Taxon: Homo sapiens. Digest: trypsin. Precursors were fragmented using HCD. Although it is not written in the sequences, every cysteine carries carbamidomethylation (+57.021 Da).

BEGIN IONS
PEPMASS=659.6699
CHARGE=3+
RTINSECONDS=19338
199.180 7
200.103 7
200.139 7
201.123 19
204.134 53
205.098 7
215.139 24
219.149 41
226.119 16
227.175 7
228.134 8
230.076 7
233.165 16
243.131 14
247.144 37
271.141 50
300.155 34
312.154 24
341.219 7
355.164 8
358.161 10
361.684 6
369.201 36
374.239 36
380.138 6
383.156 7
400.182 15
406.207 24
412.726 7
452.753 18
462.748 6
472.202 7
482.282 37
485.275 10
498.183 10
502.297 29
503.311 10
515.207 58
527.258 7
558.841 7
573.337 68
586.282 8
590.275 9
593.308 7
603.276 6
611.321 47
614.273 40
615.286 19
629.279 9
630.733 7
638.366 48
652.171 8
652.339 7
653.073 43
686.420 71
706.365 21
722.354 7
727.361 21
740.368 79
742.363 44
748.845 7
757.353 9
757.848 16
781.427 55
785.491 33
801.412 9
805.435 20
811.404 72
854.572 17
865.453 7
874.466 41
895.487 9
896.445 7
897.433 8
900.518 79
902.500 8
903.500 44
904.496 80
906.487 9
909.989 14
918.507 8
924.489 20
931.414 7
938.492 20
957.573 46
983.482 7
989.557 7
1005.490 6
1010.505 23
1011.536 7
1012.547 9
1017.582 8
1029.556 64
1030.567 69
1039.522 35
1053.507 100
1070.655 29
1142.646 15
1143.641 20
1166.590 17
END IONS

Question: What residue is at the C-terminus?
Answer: That is arginine (R).

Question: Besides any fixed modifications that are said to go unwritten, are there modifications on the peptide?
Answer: Yes, the peptide bears carbamylation on the N-terminus.

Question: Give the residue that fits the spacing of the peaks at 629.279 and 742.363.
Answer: The interval measures 113.084 and matches leucine or isoleucine (L/I), residue mass 113.084.

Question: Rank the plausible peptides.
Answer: [Carbamyl]-DAWGRLPVDLAEELGHR
Confidence: 99%

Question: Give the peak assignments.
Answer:
b2	230.08
internal-DLA	300.16
internal-PVD	312.15
y6-H2O²⁺	361.68
y3	369.20
y7²⁺	406.21
y8²⁺	462.75
y4	482.28
b9²⁺	527.26
y5-H2O	593.31
y5	611.32
b5	629.28
y6-H2O	722.35
y6	740.37
b6	742.36
y14²⁺	781.43
y7	811.40
y15-H2O²⁺	865.45
y15²⁺	874.47
y8-H2O	906.49
y16²⁺	909.99
y8	924.49
b8	938.49
y9	1039.52
b9	1053.51
b10	1166.59